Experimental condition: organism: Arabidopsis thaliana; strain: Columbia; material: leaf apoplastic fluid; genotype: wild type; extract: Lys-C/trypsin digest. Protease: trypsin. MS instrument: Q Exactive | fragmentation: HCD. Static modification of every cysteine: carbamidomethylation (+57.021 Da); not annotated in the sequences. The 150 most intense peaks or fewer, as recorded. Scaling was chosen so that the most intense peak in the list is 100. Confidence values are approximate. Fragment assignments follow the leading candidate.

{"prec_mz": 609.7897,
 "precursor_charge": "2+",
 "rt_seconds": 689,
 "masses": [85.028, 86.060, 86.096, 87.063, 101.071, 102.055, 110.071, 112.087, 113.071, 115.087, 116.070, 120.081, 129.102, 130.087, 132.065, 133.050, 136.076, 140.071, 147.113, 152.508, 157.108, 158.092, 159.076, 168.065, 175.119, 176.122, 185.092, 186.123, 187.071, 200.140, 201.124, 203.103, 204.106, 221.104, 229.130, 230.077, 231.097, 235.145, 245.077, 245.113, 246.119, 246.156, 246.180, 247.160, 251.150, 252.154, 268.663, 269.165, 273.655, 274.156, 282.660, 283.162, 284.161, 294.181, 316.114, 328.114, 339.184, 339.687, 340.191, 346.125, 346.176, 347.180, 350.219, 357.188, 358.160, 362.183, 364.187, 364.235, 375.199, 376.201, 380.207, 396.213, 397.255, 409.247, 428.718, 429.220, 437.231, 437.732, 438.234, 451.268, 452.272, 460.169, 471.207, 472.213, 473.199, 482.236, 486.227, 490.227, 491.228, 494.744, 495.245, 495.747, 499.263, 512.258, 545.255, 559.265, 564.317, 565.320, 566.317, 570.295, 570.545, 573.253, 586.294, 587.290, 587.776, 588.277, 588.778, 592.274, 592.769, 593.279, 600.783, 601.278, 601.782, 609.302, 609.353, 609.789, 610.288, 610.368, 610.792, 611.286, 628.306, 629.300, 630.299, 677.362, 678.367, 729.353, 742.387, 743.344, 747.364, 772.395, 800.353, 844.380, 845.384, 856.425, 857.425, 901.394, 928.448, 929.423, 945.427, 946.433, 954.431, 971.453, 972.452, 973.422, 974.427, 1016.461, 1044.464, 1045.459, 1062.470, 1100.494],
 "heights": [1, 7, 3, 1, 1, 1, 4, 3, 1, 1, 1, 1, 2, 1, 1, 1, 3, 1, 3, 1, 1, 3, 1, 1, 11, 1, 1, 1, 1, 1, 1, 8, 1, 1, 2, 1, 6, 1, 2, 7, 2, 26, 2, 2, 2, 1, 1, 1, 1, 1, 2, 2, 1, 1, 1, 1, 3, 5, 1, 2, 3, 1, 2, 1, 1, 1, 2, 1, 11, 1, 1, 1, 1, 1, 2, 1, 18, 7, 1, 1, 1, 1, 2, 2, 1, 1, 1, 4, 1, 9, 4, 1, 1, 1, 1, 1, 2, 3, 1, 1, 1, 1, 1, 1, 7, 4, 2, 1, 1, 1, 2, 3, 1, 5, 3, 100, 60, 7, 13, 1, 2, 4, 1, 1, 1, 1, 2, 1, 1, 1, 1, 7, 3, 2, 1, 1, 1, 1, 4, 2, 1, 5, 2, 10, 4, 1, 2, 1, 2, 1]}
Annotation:
y1 +R: 175.12
y2 +A: 246.16
y3 +E: 375.20
y4 +D: 490.23
y6++ +IR: 380.21
y7++ +N: 437.23
y8++ +D: 494.74
y9++ +E: 559.27
b2 +TE: 231.10
b3 +D: 346.13
b4 +N: 460.17
b5 +I: 573.25
b6 +R: 729.35
b7 +D: 844.38
b8 +E: 973.42
b9 +A: 1044.46
y1-H2O: 157.11
y1-NH3: 158.09
y2-NH3: 229.13
y3-H2O: 357.19
y4-H2O: 472.21
y4-NH3: 473.20
y5-NH3: 629.30
y6-NH3: 742.39
y7-NH3: 856.43
y7-NH3++: 428.72
y8-NH3: 971.45
y8-NH3++: 486.23
y9-NH3: 1100.49
b3-H2O: 328.11
a2: 203.10
a5: 545.26
a8: 945.43
a9: 1016.46
parent-H2O++: 600.78
parent-NH3++: 601.28
parent++: 609.79
DN internal: 230.08
ED internal: 245.08
DEA internal: 316.11
DNIR internal: 499.26
imm L/I: 86.10
imm E: 102.06
imm R-NH3: 112.09
y1 isotope: 176.12
a2 isotope: 204.11
y2 isotope: 247.16
y3 isotope: 376.20
y7-NH3++ isotope: 429.22
y7++ isotope: 437.73
y7++ 2nd isotope: 438.23
y4 isotope: 491.23
y8++ isotope: 495.25
y8++ 2nd isotope: 495.75
parent-NH3++ isotope: 601.78
parent++ isotope: 610.29
parent++ 2nd isotope: 610.79
y5-NH3 isotope: 630.30
b7 isotope: 845.38
y7-NH3 isotope: 857.43
a8 isotope: 946.43
y8-NH3 isotope: 972.45
b8 isotope: 974.43
b9 isotope: 1045.46
Candidate sequences: {"TEDNIRDEAR": "99%"}
Mods: none | Calculated monoisotopic mass: 1217.5636 Da | Error: +1.0 ppm | Bonds covered: 9 of 9 | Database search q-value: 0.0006 | Neutral mass: 1217.565 Da | Order not fixed by the main ion series: none